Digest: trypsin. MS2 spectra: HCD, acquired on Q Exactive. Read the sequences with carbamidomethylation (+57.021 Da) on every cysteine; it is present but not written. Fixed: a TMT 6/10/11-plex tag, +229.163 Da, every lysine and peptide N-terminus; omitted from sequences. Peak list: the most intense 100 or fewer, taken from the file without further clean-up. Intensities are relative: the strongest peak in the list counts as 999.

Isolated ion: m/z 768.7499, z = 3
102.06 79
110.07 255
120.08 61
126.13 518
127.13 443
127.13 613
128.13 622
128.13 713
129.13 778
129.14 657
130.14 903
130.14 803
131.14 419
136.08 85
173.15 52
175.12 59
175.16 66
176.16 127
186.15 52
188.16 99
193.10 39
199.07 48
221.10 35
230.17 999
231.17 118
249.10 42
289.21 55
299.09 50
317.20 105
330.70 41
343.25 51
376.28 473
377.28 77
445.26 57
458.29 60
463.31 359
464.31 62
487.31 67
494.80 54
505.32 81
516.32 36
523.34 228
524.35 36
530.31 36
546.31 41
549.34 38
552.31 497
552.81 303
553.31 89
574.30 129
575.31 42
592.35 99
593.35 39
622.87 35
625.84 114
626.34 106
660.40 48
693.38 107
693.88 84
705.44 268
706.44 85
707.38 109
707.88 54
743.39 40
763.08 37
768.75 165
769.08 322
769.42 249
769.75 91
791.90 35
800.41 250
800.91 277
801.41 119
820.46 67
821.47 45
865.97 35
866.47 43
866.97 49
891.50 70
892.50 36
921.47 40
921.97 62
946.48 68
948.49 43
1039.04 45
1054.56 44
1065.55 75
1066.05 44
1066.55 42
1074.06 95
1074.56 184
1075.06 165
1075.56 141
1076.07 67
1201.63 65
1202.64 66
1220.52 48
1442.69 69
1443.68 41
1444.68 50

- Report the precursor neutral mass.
  A neutral mass of 2303.228 Da follows from (m/z − 1.00728) × 3.

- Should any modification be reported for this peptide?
  Modifications to report: none.

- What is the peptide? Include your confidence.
  SQEGKDFYADLESK (0.99)

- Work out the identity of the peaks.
  102.06 = Imm-E | 120.08 = Imm-F | 126.13 = reporter ion | 127.13 = reporter ion | 127.13 = reporter ion | 128.13 = reporter ion | 128.13 = reporter ion | 129.13 = reporter ion | 129.14 = reporter ion | 130.14 = reporter ion | 130.14 = reporter ion | 131.14 = reporter ion | 136.08 = Imm-Y | 230.17 = intact tag | 231.17 = intact tag 13C | 289.21 = a1 | 317.20 = b1 | 376.28 = y1 | 377.28 = y1 13C | 445.26 = b2 | 463.31 = y2 | 464.31 = y2 13C | 494.80 = b5++ | 530.31 = GKD internal | 546.31 = a3 | 552.31 = b6++ | 552.81 = b6++ 13C | 553.31 = b6++ 13C2 | 574.30 = b3 | 575.31 = b3 13C | 592.35 = y3 | 593.35 = y3 13C | 625.84 = b7++ | 626.34 = b7++ 13C | 705.44 = y4 | 706.44 = y4 13C | 707.38 = b8++ | 707.88 = b8++ 13C | 763.08 = prec-NH3+++ | 768.75 = prec+++ | 769.08 = prec+++ 13C | 769.42 = prec+++ 13C2 | 769.75 = prec+++ 13C3 | 791.90 = b10-NH3++ | 800.41 = b10++ | 800.91 = b10++ 13C | 801.41 = b10++ 13C2 | 820.46 = y5 | 821.47 = y5 13C | 865.97 = y11++ | 866.47 = y11++ 13C | 866.97 = y11++ 13C2 | 891.50 = y6 | 892.50 = y6 13C | 921.47 = b12++ | 921.97 = y12-NH3++ | 1054.56 = y7 | 1201.63 = y8 | 1202.64 = y8 13C

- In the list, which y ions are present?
  y1, y2, y3, y4, y5, y6, y7, y8 and y11.